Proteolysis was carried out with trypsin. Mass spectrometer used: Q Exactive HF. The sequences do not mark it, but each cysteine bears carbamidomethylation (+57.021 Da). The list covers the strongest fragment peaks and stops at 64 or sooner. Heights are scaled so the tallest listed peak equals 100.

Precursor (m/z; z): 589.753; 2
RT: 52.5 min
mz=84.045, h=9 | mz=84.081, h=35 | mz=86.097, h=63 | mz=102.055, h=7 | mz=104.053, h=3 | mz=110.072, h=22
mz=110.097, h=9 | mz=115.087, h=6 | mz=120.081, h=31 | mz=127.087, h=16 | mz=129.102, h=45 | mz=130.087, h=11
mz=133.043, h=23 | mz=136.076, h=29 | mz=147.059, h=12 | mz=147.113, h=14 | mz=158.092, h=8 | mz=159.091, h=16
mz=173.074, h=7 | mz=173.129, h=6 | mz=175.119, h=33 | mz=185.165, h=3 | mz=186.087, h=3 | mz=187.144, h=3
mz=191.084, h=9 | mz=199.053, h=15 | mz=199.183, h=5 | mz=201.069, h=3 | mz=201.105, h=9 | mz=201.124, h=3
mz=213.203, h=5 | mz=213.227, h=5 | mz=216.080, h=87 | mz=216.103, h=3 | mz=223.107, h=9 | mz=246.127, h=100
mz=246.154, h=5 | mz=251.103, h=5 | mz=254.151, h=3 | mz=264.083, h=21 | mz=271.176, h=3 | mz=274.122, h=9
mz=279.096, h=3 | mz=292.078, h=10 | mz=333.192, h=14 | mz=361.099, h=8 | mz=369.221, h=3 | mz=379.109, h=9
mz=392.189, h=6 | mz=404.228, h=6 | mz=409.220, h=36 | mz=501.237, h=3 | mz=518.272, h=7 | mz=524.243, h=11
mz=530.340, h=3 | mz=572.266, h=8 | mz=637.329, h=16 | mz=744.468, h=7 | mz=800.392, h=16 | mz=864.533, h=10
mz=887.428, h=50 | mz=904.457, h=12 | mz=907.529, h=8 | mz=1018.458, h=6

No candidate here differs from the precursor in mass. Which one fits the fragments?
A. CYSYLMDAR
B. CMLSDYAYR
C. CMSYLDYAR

Answer: C (CMSYLDYAR). Ion types: b and y; matched: 3 for A, 5 for B and 10 for C.

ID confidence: firm, 99%
Fragment annotation: L/I immonium = 86.097, y7 = 887.428, y3 = 409.220, y1 = 175.119, Y immonium = 136.076, a1 = 133.043, a2 = 264.083, y5 = 637.329, y6 = 800.392, y4 = 524.243, b2 = 292.078, b3 = 379.109, b3-H2O = 361.099, y1-NH3 = 158.092, y3-NH3 = 392.189, y8 = 1018.458, y2 = 246.154, M immonium = 104.053